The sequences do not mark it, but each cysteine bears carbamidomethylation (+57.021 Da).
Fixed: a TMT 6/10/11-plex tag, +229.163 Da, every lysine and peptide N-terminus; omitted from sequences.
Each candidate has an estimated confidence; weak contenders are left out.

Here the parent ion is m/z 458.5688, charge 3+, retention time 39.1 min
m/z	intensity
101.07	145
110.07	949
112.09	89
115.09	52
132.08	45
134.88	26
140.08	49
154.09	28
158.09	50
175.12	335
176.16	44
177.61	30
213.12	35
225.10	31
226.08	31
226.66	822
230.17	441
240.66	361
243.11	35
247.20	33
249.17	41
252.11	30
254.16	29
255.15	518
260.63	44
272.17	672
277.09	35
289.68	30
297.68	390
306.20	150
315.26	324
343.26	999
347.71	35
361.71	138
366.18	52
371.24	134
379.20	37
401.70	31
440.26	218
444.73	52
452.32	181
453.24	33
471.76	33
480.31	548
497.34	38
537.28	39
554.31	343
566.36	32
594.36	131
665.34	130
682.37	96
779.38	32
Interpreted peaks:
101.07  imm Q
110.07  imm H
112.09  imm R-NH3
158.09  y1-NH3
175.12  y1
177.61  y3-NH3++
230.17  tag ion
240.66  b2++
243.11  NQ internal
252.11  HN internal
254.16  y2-H2O
255.15  y2-NH3
272.17  y2
297.68  b3++
315.26  a1
343.26  b1
361.71  b4++
371.24  y3
440.26  y4-H3PO4
452.32  a2
453.24  b6-H3PO4++
480.31  b2
554.31  y5-H3PO4
566.36  a3
594.36  b3
682.37  y6-H3PO4
Matches:
  LHNQNS(+79.97)VPR | near certain, 99%
Calculated monoisotopic mass: 1372.6816 Da | Cleavages seen: 7 of 8 | Taxon: Mus musculus | Neutral mass: 1372.685 Da | Residues the ladder does not order: N5-S6

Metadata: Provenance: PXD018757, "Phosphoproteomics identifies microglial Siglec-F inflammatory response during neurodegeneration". Taxon: Mus musculus. Experimental condition: method: TMT labelled, phosphopeptide enrichment, LC-MS/MS. The proteins were cleaved with trypsin. The fragmentation method was HCD.